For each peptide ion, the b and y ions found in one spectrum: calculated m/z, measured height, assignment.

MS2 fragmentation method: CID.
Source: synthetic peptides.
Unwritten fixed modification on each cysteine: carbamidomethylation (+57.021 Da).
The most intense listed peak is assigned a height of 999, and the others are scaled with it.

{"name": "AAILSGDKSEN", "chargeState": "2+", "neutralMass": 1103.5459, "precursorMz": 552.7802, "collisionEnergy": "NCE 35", "peak_mz": [256.166, 262.103, 296.632, 325.143, 349.135, 368.659, 369.250, 378.716, 422.232, 425.201, 456.282, 477.230, 481.743, 486.753, 513.303, 517.262, 592.257, 628.330, 649.279, 736.311, 756.425, 843.457, 849.395, 962.479, 972.500], "i": [330, 30, 10, 60, 40, 20, 270, 10, 30, 50, 400, 210, 360, 270, 130, 100, 100, 50, 689, 999, 80, 110, 430, 40, 629], "ann": ["b_3", "y_2", "y_5²⁺", "y_6²⁺", "y_3", "y_7²⁺", "b_4", "b_8²⁺", "b_9²⁺", "y_8²⁺", "b_5", "y_4", "y_9²⁺", "b_10²⁺", "b_6", "y_10²⁺", "y_5", "b_7", "y_6", "y_7", "b_8", "b_9", "y_8", "y_9", "b_10"]}

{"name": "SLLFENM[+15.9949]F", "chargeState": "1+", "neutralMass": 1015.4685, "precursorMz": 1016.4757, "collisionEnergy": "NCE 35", "peak_mz": [313.122, 427.165, 461.276, 556.207, 590.318, 703.276, 704.361, 816.360, 851.397, 929.444], "i": [20, 260, 10, 160, 80, 699, 210, 999, 609, 20], "ann": ["y_2", "y_3", "b_4", "y_4", "b_5", "y_5", "b_6", "y_6", "b_7", "y_7"]}

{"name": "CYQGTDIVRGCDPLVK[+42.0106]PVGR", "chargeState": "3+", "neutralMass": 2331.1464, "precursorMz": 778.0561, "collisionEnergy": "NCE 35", "peak_mz": [232.140, 299.687, 324.101, 331.209, 349.221, 405.763, 428.262, 452.160, 454.290, 509.181, 511.803, 547.258, 575.769, 591.819, 598.367, 610.229, 620.329, 655.784, 697.436, 698.380, 713.298, 725.256, 747.914, 761.824, 804.456, 810.520, 818.366, 838.340, 861.970, 867.901, 907.572, 912.493, 937.408, 941.004, 952.953, 1001.480, 1005.033, 1022.599, 1051.014, 1079.525, 1086.565, 1093.510, 1150.531, 1182.630, 1239.651, 1310.562, 1425.589, 1734.794], "i": [10, 30, 80, 20, 20, 20, 210, 120, 160, 30, 30, 50, 20, 100, 220, 30, 20, 60, 160, 180, 460, 80, 160, 130, 210, 70, 120, 50, 210, 110, 460, 140, 60, 999, 240, 30, 629, 70, 50, 30, 30, 60, 30, 20, 50, 40, 80, 10], "ann": ["y_2", "y_5²⁺", "b_2", "y_3", "y_6²⁺", "y_7²⁺", "y_4", "b_3", "y_8²⁺", "b_4", "y_9²⁺", "b_9²⁺", "b_10²⁺", "y_10²⁺", "y_5", "b_5", "y_11²⁺", "b_11²⁺", "y_6", "y_12²⁺", "b_12²⁺", "b_6", "y_13²⁺", "b_13²⁺", "y_14²⁺", "y_7", "b_14²⁺", "b_7", "y_15²⁺", "b_15²⁺", "y_8", "y_16²⁺", "b_8", "y_17²⁺", "b_16²⁺", "b_17²⁺", "y_18²⁺", "y_9", "b_18²⁺", "b_19²⁺", "y_19²⁺", "b_9", "b_10", "y_10", "y_11", "b_11", "b_12", "b_15"]}

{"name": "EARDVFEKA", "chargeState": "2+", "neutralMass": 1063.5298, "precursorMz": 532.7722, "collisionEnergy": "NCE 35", "peak_mz": [201.087, 218.150, 347.193, 354.682, 357.188, 424.201, 432.732, 468.251, 472.215, 488.248, 494.261, 571.283, 593.329, 708.356, 718.352, 847.394, 864.457, 935.495, 975.489], "i": [160, 110, 40, 20, 30, 20, 50, 410, 150, 839, 70, 120, 90, 20, 430, 999, 20, 30, 20], "ann": ["b_2", "y_2", "y_3", "y_6²⁺", "b_3", "b_7²⁺", "y_7²⁺", "y_8²⁺", "b_4", "b_8²⁺", "y_4", "b_5", "y_5", "y_6", "b_6", "b_7", "y_7", "y_8", "b_8"]}

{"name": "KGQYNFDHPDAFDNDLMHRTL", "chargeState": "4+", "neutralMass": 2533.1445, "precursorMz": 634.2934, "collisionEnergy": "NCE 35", "peak_mz": [263.658, 329.179, 385.721, 389.251, 421.205, 425.191, 443.234, 474.214, 477.246, 483.226, 495.725, 500.256, 512.557, 515.577, 526.310, 544.251, 550.571, 557.769, 561.263, 588.913, 591.289, 599.606, 601.765, 637.283, 648.628, 657.350, 666.822, 670.288, 686.643, 710.818, 715.974, 724.335, 738.357, 740.997, 768.331, 770.434, 772.862, 783.683, 801.691, 802.690, 825.353, 841.391, 853.384, 882.866, 885.461, 898.905, 939.408, 972.439, 990.443, 999.504, 1004.928, 1029.460, 1110.992], "i": [100, 80, 160, 110, 10, 20, 40, 10, 10, 20, 180, 320, 20, 539, 509, 50, 30, 60, 180, 80, 260, 20, 320, 30, 20, 500, 170, 10, 20, 140, 100, 80, 20, 110, 470, 100, 569, 20, 40, 519, 120, 60, 170, 999, 370, 10, 300, 50, 210, 30, 90, 40, 40], "ann": ["y_4²⁺", "y_5²⁺", "y_6²⁺", "y_3", "y_10³⁺", "b_11³⁺", "y_7²⁺", "b_12³⁺", "b_4", "y_12³⁺", "b_8²⁺", "y_8²⁺", "b_13³⁺", "y_13³⁺", "y_4", "b_9²⁺", "b_14³⁺", "y_9²⁺", "y_14³⁺", "b_15³⁺", "b_5", "y_15³⁺", "b_10²⁺", "b_11²⁺", "y_16³⁺", "y_5", "y_11²⁺", "b_17³⁺", "y_17³⁺", "b_12²⁺", "b_18³⁺", "y_12²⁺", "b_6", "y_18³⁺", "b_13²⁺", "y_6", "y_13²⁺", "y_19³⁺", "b_20³⁺", "y_20³⁺", "b_14²⁺", "y_14²⁺", "b_7", "b_15²⁺", "y_7", "y_15²⁺", "b_16²⁺", "y_16²⁺", "b_8", "y_8", "b_17²⁺", "y_17²⁺", "y_18²⁺"]}

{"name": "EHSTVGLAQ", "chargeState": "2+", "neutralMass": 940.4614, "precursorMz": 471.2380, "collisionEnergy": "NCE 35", "peak_mz": [147.076, 218.114, 267.109, 331.198, 362.685, 388.219, 398.203, 406.717, 455.188, 487.287, 554.257, 611.278, 675.367, 724.362, 795.400], "i": [340, 649, 20, 40, 20, 220, 150, 30, 50, 50, 190, 50, 20, 939, 999], "ann": ["y_1", "y_2", "b_2", "y_3", "b_7²⁺", "y_4", "b_8²⁺", "y_8²⁺", "b_4", "y_5", "b_5", "b_6", "y_7", "b_7", "b_8"]}

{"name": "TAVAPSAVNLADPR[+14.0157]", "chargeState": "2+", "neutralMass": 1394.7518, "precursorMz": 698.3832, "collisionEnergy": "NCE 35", "peak_mz": [272.160, 286.187, 343.198, 401.214, 440.250, 472.251, 527.282, 562.807, 585.336, 598.320, 612.341, 798.447, 811.431, 869.484, 924.515, 956.516, 995.552, 1053.569, 1110.579, 1124.606, 1223.674], "i": [120, 799, 200, 110, 10, 50, 370, 290, 30, 90, 120, 160, 20, 40, 60, 30, 210, 999, 669, 130, 10], "ann": ["b_3", "y_2", "b_4", "y_3", "b_5", "y_4", "b_6", "y_11²⁺", "y_5", "b_7", "y_12²⁺", "y_7", "b_9", "y_8", "b_10", "y_9", "b_11", "y_10", "b_12", "y_11", "y_12"]}

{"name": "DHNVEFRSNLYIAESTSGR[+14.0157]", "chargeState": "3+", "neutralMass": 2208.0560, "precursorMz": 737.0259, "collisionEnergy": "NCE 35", "peak_mz": [246.156, 253.093, 261.138, 325.659, 333.188, 361.177, 367.136, 417.719, 434.236, 449.712, 466.204, 493.228, 499.251, 521.268, 550.249, 555.793, 595.247, 606.791, 612.815, 650.310, 656.331, 688.323, 721.348, 744.865, 780.384, 807.915, 834.432, 844.905, 872.437, 888.421, 898.417, 921.971, 938.945, 978.992, 982.461, 985.449, 997.495, 1010.972, 1047.522, 1099.492, 1110.579, 1212.576, 1224.622, 1375.639], "i": [50, 150, 20, 20, 60, 20, 70, 10, 150, 30, 60, 20, 30, 300, 160, 30, 260, 529, 60, 549, 30, 999, 859, 350, 260, 240, 400, 350, 390, 180, 20, 410, 90, 959, 60, 70, 190, 90, 20, 30, 20, 60, 10, 50], "ann": ["y_2", "b_2", "y_5²⁺", "y_6²⁺", "y_3", "y_7²⁺", "b_3", "y_8²⁺", "y_4", "b_7²⁺", "b_4", "b_8²⁺", "y_9²⁺", "y_5", "b_9²⁺", "y_10²⁺", "b_5", "b_10²⁺", "y_11²⁺", "y_6", "y_12²⁺", "b_11²⁺", "y_7", "b_12²⁺", "b_13²⁺", "y_14²⁺", "y_8", "b_14²⁺", "y_15²⁺", "b_15²⁺", "b_7", "y_16²⁺", "b_16²⁺", "y_17²⁺", "b_17²⁺", "b_8", "y_9", "b_18²⁺", "y_18²⁺", "b_9", "y_10", "b_10", "y_11", "b_11"]}

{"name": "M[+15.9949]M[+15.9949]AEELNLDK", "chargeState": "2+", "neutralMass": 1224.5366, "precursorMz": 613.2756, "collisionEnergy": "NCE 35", "peak_mz": [262.140, 295.078, 301.679, 366.115, 375.224, 430.722, 466.240, 489.267, 495.158, 539.758, 602.351, 624.200, 731.393, 737.284, 851.327, 860.436, 931.473, 964.411, 1078.509, 1079.438], "i": [140, 300, 110, 110, 130, 50, 10, 280, 160, 70, 280, 80, 330, 100, 80, 689, 999, 110, 70, 120], "ann": ["y_2", "b_2", "y_5²⁺", "b_3", "y_3", "y_7²⁺", "y_8²⁺", "y_4", "b_4", "y_9²⁺", "y_5", "b_5", "y_6", "b_6", "b_7", "y_7", "y_8", "b_8", "y_9", "b_9"]}

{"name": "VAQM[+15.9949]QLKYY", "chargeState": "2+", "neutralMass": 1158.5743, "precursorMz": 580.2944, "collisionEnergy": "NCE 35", "peak_mz": [182.081, 299.171, 345.145, 408.226, 431.212, 446.207, 473.239, 489.758, 495.242, 530.760, 574.265, 586.324, 687.349, 714.382, 815.444, 861.417, 978.508, 989.476, 1060.513], "i": [100, 60, 759, 90, 30, 60, 350, 829, 390, 70, 30, 40, 549, 70, 999, 140, 569, 70, 30], "ann": ["y_1", "b_3", "y_2", "b_7²⁺", "y_6²⁺", "b_4", "y_3", "b_8²⁺", "y_7²⁺", "y_8²⁺", "b_5", "y_4", "b_6", "y_5", "b_7", "y_6", "b_8", "y_7", "y_8"]}

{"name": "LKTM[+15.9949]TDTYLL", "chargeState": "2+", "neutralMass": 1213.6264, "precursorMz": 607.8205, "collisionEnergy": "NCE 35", "peak_mz": [242.186, 245.186, 296.162, 343.234, 353.676, 404.199, 408.249, 485.731, 490.269, 509.297, 542.273, 551.278, 591.317, 624.324, 706.344, 725.372, 807.392, 872.407, 970.455, 973.455, 1083.539, 1101.550], "i": [81, 163, 12, 12, 35, 23, 35, 163, 93, 81, 999, 128, 209, 23, 139, 70, 139, 12, 848, 197, 593, 23], "ann": ["b_2", "y_2", "b_5²⁺", "b_3", "b_6²⁺", "b_7²⁺", "y_3", "b_8²⁺", "b_4", "y_4", "b_9²⁺", "y_9²⁺", "b_5", "y_5", "b_6", "y_6", "b_7", "y_7", "b_8", "y_8", "b_9", "y_9"]}